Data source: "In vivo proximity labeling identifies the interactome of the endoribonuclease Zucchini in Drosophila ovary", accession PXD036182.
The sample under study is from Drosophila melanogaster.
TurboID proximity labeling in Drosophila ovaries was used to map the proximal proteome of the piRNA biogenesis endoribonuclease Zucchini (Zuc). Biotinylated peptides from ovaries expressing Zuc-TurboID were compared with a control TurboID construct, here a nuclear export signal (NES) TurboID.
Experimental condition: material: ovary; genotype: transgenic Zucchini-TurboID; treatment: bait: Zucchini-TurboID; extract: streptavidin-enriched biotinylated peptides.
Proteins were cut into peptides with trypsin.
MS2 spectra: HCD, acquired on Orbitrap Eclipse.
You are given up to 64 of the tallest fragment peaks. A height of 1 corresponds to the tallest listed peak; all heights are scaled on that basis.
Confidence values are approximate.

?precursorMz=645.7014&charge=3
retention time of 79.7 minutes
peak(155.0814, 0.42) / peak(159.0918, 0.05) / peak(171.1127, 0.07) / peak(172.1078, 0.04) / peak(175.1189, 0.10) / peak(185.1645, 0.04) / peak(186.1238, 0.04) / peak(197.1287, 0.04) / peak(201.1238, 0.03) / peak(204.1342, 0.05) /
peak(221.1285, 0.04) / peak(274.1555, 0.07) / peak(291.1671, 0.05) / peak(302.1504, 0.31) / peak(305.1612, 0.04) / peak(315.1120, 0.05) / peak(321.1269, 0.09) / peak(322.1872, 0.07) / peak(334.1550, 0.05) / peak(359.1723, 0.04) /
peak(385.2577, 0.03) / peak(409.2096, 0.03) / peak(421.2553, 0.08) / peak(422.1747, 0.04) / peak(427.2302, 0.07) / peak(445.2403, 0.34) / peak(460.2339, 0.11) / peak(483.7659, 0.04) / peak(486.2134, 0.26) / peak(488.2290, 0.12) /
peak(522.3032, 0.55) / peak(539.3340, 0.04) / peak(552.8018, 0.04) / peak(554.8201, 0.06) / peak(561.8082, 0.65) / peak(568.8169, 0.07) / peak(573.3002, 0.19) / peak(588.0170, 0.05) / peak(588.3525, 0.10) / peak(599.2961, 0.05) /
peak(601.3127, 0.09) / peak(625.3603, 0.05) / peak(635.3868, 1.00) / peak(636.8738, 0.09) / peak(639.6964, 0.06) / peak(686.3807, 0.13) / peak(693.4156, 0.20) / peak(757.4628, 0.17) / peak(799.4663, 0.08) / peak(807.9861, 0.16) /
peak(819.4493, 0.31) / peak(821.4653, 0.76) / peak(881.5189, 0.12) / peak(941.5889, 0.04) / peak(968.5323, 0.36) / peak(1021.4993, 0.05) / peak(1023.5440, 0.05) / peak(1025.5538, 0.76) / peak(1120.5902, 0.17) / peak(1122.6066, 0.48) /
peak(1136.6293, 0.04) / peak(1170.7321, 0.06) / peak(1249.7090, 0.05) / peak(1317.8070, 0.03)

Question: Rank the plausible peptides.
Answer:
#1 (ac)-MFTKIFRAVIIGAPGSGK	high

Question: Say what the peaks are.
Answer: 186.1238 -> y2-H2O+, 204.1342 -> y2+, 291.1671 -> y3+, 321.1269 -> b2+, 422.1747 -> b3+, 427.2302 -> y5-H2O+, 445.2403 -> y5+, 483.7659 -> b7++, 568.8169 -> b9++, 573.3002 -> y7+, 588.0170 -> y17+++, 588.3525 -> y17+++ isotope, 625.3603 -> b10++, 636.8738 -> y13++, 639.6964 -> p-H2O+++, 686.3807 -> y8+, 693.4156 -> y14++, 757.4628 -> y15++, 799.4663 -> y9+, 807.9861 -> y16++, 881.5189 -> y17++, 1136.6293 -> b9+, 1249.7090 -> b10+